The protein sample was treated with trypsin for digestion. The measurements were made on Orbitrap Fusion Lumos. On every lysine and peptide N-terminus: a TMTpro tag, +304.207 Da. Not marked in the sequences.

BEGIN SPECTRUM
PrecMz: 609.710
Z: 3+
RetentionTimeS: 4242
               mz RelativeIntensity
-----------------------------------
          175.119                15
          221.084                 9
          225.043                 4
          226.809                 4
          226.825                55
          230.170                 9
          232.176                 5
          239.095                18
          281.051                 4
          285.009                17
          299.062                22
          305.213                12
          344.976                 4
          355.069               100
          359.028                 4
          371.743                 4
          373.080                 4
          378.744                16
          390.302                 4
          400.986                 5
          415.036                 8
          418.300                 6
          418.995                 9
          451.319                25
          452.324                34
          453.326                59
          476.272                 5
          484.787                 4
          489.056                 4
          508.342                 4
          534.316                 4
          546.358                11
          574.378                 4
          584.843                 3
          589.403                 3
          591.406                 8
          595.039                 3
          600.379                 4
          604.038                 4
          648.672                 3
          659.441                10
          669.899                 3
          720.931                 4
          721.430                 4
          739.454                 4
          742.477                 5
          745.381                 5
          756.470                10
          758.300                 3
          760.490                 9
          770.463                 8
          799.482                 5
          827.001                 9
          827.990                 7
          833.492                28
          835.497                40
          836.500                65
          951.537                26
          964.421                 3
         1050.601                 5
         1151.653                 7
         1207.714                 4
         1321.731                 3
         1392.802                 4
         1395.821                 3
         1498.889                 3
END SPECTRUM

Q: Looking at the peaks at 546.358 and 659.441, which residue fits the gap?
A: The difference is 113.083, which corresponds to leucine or isoleucine (L/I), residue mass 113.084.

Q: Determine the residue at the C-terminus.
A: Arginine, written R.

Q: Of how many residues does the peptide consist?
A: The peptide is 14 residues long.

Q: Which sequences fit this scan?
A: LAGITVPDRVNVIR, high

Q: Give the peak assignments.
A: 175.119 (y1+), 305.213 (intact tag), 378.744 (y6++), 390.302 (a1+), 418.300 (b1+), 476.272 (y8-NH3++), 484.787 (y8++), 534.316 (y9++), 546.358 (b3+), 584.843 (y10++), 600.379 (y5+), 604.038 (precursor-NH3+++), 659.441 (b4+), 669.899 (y12++), 720.931 (b11++), 721.430 (b11++ 13C), 739.454 (y6-NH3+), 742.477 (b5-H2O+), 756.470 (y6+), 760.490 (b5+), 770.463 (b12++), 827.001 (b13++), 951.537 (y8-NH3+), 1050.601 (y9-NH3+), 1151.653 (y10-NH3+), 1392.802 (y13-NH3+)

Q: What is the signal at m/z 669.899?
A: The ion at m/z 669.899 is y12++, corresponding to the last 12 residues (GITVPDRVNVIR), charge 2+.